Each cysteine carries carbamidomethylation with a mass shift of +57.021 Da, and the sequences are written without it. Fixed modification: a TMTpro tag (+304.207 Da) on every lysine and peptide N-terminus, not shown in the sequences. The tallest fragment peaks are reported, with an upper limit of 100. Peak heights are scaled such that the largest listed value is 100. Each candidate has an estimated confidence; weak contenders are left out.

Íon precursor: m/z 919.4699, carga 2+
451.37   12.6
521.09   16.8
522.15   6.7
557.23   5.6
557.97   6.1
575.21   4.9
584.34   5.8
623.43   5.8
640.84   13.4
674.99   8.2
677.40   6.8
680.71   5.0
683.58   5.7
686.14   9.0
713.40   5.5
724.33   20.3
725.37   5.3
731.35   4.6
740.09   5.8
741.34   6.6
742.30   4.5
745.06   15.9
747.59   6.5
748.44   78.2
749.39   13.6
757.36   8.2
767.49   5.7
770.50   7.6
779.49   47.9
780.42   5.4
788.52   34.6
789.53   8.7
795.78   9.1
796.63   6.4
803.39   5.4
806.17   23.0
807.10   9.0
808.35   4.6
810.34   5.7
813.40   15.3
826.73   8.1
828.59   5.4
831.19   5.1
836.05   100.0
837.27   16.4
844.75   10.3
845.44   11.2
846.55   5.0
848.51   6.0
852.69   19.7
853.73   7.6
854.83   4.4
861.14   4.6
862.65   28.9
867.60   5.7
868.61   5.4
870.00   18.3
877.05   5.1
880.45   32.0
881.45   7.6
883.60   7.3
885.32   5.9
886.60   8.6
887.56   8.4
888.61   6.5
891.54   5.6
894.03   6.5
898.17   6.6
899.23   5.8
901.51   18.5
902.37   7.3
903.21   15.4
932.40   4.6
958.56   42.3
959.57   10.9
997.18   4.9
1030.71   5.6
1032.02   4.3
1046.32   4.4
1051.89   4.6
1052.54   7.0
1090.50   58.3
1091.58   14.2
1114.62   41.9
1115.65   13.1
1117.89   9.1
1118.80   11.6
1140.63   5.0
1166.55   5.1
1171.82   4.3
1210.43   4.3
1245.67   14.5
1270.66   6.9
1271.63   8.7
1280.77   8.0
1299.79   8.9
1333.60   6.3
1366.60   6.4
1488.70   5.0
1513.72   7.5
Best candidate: SLDGAPIGVMDQSLM
Conf.: 99%
PTMs: only the fixed ones | Cleavages seen: 8 of 14 | Species: Homo sapiens | Measured neutral mass: 1836.925 Da | Specificity: one end was not made by the enzyme | Order not shown by the fragments: S1-L2, D3-G4, G8-V9, D11-Q12, S13-M15
Ion assignments: y_6 (724.33) | y_8 (880.45) | y_10 (1090.50) | y_13 (1333.60) | b_4 (677.40) | b_5 (748.44) | b_6 (845.44) | b_7 (958.56) | b_9 (1114.62) | b_10 (1245.67) | b_12 (1488.70) | y_5-18 (575.21) | y_6 M+1 (725.37) | b_5 M+1 (749.39) | b_6 M+1 (846.55) | y_8 M+1 (881.45) | b_7 M+1 (959.57) | y_10 M+1 (1091.58) | b_9 M+1 (1115.65)

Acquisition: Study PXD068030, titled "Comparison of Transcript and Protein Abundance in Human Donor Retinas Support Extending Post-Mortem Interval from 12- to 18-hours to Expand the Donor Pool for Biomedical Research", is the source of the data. Origin (species): Homo sapiens. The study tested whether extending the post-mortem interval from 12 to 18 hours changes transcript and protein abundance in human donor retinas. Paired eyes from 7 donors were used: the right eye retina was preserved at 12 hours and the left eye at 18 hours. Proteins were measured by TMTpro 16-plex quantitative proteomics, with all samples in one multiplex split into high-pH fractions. Recorded for this sample: material: retina (macular punch inferior to fovea); mixed in multiplex: post-mortem interval 12 h and 18 h, 7 donors; fraction: high pH fraction 22% acetonitrile. Digested with trypsin. How were the spectra acquired? On Orbitrap Eclipse, using CID. MS2 resolution: low (0.5 m/z tolerance).